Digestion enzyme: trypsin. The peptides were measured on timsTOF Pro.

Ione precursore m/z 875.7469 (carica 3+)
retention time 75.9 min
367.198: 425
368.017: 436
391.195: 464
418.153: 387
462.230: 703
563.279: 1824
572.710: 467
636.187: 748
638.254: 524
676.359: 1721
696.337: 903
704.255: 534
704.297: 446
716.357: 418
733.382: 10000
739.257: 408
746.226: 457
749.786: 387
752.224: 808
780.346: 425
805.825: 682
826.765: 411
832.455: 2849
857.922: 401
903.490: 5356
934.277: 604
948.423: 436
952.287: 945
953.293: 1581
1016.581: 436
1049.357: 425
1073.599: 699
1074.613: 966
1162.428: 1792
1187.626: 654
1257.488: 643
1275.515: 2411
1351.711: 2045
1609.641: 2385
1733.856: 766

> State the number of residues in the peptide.
It contains 27 residues.

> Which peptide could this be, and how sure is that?
SDTC[+57.0215]DGDSGGPLLYNGLAVGITSNGGK (0.99)

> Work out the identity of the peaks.
462.230 -> y5; 563.279 -> y6; 676.359 -> y7; 733.382 -> y8; 367.198 -> y8^2; 832.455 -> y9; 903.490 -> y10; 1016.581 -> y11; 1073.599 -> y12; 1187.626 -> y13; 636.187 -> b6; 952.287 -> b10; 1049.357 -> b11; 1162.428 -> b12; 1275.515 -> b13; 1609.641 -> b16; 716.357 -> y8-NH3; 934.277 -> b10-H2O; 1257.488 -> b13-H2O; 391.195 -> internal-LYN